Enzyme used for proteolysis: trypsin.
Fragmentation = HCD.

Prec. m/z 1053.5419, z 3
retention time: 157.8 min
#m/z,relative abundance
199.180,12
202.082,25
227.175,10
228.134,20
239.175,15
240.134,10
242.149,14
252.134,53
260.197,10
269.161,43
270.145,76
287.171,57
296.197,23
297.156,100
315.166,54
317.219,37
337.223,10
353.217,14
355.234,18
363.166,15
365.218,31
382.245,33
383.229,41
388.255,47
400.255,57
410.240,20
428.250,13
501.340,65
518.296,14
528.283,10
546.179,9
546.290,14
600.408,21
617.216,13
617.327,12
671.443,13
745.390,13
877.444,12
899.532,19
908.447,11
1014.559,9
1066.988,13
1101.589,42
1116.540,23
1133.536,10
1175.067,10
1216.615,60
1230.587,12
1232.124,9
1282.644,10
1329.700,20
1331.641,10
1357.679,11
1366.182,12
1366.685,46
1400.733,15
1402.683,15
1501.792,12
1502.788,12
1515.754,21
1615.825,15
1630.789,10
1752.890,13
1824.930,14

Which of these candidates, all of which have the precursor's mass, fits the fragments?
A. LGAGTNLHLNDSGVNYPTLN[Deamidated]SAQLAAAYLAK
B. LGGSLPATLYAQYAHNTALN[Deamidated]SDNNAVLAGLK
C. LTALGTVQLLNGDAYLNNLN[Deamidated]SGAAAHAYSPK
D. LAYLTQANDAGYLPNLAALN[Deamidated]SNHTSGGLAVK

B: LGGSLPATLYAQYAHNTALN[Deamidated]SDNNAVLAGLK. b and y ion matches: 1 for A, 20 for B, 0 for C and 1 for D.

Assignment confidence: almost certain
Assigned peaks: 202.08 (internal GGS) | 228.13 (b(3)) | 242.15 (internal LAG) | 252.13 (internal PAT-H2O) | 260.20 (y(2)) | 270.15 (internal PAT) | 287.17 (a(4)) | 297.16 (b(4)-H2O) | 315.17 (b(4)) | 317.22 (y(3)) | 355.23 (internal AVLA) | 363.17 (internal YAQ) | 383.23 (internal LPAT) | 388.26 (y(4)) | 400.26 (a(5)) | 410.24 (b(5)-H2O) | 428.25 (b(5)) | 501.34 (y(5)) | 546.29 (internal PATLY) | 600.41 (y(6)) | 617.33 (internal PATLYA) | 671.44 (y(7)) | 899.53 (y(9)) | 1014.56 (y(10)) | 1101.59 (y(11)) | 1175.07 (y(22)^2+) | 1216.62 (y(12)) | 1329.70 (y(13)) | 1357.68 (y(26)-NH3^2+) | 1366.18 (y(26)^2+) | 1400.73 (y(14)) | 1501.79 (y(15)) | 1502.79 (y(15) 13C) | 1615.83 (y(16)) | 1752.89 (y(17))